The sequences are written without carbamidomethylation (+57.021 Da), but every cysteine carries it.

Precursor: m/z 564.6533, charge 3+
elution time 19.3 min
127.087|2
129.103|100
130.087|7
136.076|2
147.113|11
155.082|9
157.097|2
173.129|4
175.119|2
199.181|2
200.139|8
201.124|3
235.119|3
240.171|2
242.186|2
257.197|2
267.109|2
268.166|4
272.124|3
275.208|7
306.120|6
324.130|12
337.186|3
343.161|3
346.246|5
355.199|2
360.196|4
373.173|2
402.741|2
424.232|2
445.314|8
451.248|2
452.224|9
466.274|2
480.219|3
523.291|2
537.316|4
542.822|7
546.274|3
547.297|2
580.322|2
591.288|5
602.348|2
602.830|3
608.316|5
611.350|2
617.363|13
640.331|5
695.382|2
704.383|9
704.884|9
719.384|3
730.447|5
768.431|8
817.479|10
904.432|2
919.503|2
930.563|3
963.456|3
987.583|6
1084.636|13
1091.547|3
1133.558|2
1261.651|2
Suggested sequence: (+43.01)-IKGEHPGLSIGDVAKK
Estimated probability: 99%
Competing matches: n/a
Mods: carbamylation on the N-terminus | Formula: C74H126N22O23 | Theoretical neutral mass: 1690.9366 Da | Intensity explained: 84% | Backbone bonds with an ion: 13 of 15 | Observed mass: 1690.938 Da | Residues the ladder does not order: G3-E4, G11-D12
Matched peaks: 129.103 a1 | 617.363 y6 | 1084.636 y11 | 324.130 int(GEH) | 147.113 y1 | 817.479 y8 | 452.224 int(KGEH) | 704.884 y14(2+) iso1 | 155.082 int(PG) | 704.383 y14(2+) | 768.431 y15(2+) | 200.139 int(AK) | 445.314 y4 | 130.087 y1-NH3 | 275.208 y2 | 542.822 y11(2+) | 306.120 int(GEH-H2O) | 987.583 y10 | 608.316 b5 | 346.246 y3 | 591.288 b5-NH3 | 730.447 y7 | 268.166 b2-NH3 | 173.129 int(LS-CO) | 272.124 int(GDV) | 343.161 int(GDVA) | 201.124 int(LS) | 930.563 y9 | 235.119 int(HP) | 602.348 y12-H2O(2+) | 257.197 a2 | 355.199 int(PGLS) | 157.097 b1 | 267.109 int(EH) | 127.087 int(PG-CO) | 611.350 y12(2+) | 695.382 y14-H2O(2+) | 580.322 a5 | 373.173 int(SIGD)

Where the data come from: Sample: Homo sapiens. Sample details: material: lung tissue; clinical group: lung squamous cell carcinoma tumor; method: label-free LC-MS/MS, Q Exactive, basic reversed-phase fractionation; fraction: bRPLC fraction 06. The proteins were cleaved with trypsin. For these spectra the fragmentation method was HCD.